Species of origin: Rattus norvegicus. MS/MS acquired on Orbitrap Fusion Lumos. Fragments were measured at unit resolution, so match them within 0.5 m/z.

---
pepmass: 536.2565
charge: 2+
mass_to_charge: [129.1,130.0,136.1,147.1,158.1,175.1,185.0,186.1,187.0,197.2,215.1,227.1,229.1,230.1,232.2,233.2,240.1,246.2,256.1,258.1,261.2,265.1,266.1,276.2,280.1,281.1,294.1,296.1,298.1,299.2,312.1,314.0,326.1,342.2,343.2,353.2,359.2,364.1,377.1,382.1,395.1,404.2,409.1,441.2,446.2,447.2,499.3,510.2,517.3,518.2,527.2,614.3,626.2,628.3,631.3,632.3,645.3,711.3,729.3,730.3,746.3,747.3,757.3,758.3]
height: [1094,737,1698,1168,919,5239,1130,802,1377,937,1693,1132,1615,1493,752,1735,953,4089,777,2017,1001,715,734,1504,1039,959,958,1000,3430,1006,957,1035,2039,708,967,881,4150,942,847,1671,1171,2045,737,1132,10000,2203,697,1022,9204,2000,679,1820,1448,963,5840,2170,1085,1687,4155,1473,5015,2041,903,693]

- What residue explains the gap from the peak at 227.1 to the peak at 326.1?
  Peak-to-peak difference 99.0; matches valine (V), residue mass 99.1.

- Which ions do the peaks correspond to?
  175.1 is y1 +R, 246.2 is y2 +A, 359.2 is y3 +L, 446.2 is y4 +S, 517.3 is y5 +A, 631.3 is y6 +N, 746.3 is y7 +D, 227.1 is b2 +[Ammonia-loss]-QD, 326.1 is b3 +V, 441.2 is b4 +D, 626.2 is b6 +NA, 158.1 is y1-17, 229.1 is y2-17, 342.2 is y3-17, 499.3 is y5-18, 614.3 is y6-17, 729.3 is y7-17, 298.1 is a3, 447.2 is y4 iso1, 518.2 is y5 iso1, 632.3 is y6 iso1, 730.3 is y7-17 iso1, 747.3 is y7 iso1

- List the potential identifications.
  1. [Ammonia-loss]-QDVDNASLAR - 99%

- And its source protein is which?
  Vimentin (Vim, P31000), residues 208 to 217.

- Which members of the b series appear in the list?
  b2, b3, b4 and b6.